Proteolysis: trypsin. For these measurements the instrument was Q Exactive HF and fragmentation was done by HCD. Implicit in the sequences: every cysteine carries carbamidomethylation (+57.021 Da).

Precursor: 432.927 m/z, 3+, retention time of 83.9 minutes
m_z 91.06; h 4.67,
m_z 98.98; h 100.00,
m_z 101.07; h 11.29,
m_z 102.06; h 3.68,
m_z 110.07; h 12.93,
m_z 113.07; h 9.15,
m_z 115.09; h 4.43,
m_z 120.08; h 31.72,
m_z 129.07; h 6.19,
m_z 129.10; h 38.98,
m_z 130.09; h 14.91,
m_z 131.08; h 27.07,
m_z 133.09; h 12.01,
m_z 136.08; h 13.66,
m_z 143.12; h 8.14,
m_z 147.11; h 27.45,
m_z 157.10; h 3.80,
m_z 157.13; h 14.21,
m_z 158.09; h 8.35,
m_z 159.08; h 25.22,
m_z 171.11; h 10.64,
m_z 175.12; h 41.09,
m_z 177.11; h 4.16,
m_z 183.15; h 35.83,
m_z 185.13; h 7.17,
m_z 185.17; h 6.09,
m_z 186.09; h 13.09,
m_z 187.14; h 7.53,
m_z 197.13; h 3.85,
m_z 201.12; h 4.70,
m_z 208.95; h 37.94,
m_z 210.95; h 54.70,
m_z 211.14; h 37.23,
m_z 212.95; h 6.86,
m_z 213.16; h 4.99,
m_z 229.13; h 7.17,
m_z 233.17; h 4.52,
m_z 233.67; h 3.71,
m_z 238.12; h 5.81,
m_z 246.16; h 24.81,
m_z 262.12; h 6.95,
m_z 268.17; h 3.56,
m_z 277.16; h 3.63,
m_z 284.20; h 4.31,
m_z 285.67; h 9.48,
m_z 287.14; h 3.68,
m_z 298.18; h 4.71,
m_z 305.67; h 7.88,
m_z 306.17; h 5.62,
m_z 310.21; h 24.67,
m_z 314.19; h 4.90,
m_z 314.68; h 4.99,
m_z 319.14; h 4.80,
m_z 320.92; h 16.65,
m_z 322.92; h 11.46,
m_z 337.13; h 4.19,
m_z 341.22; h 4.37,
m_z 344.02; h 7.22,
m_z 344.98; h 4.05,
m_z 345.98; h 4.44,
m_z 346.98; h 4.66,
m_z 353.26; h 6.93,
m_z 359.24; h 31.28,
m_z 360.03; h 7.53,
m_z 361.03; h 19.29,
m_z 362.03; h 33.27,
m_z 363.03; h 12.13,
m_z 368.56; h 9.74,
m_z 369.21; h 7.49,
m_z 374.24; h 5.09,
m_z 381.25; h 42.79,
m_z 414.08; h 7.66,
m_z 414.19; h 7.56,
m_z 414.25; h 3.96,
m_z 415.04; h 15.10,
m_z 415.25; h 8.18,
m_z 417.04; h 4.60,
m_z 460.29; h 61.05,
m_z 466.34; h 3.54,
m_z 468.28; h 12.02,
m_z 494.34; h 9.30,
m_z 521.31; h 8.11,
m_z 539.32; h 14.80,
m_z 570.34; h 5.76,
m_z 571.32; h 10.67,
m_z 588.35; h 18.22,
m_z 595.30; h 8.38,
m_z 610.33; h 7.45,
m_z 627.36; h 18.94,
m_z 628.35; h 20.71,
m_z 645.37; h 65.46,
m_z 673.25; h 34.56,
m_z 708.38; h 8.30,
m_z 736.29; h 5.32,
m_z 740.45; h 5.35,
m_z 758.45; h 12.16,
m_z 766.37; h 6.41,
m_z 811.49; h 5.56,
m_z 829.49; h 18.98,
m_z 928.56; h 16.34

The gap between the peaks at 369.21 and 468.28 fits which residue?
The residue matching the gap of 99.07 is valine (V), residue mass 99.07.

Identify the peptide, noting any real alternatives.
ASPLVAIGQTLAR
Probability correct: 99%

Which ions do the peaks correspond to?
y1 +R 175.12, y2 +A 246.16, y3 +L 359.24, y4 +T 460.29, y5 +Q 588.35, y6 +G 645.37, y7 +I 758.45, y8 +A 829.49, y8^2+ 415.25, y9 +V 928.56, b2 +AS 159.08, b4 +PL 369.21, b5 +V 468.28, b6 +A 539.32, y1-NH3 158.09, y2-NH3 229.13, y5-H2O 570.34, y5-NH3 571.32, y5-H2O^2+ 285.67, y6-H2O 627.36, y6-NH3 628.35, y6-H2O^2+ 314.19, y8-H2O 811.49, b3-H2O 238.12, b6-H2O 521.31, a2 131.08, int LVA 284.20, int SPL 298.18, int PLV 310.21, int PLVA 381.25, Imm-Q 101.07

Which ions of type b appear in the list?
b2, b4, b5 and b6.

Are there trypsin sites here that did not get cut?
No site was missed.

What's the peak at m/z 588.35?
The peak at m/z 588.35 comes from y5, that is, the last 5 residues (QTLAR), charge 1+.

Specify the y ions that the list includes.
y1, y2, y3, y4, y5, y6, y7, y8 and y9.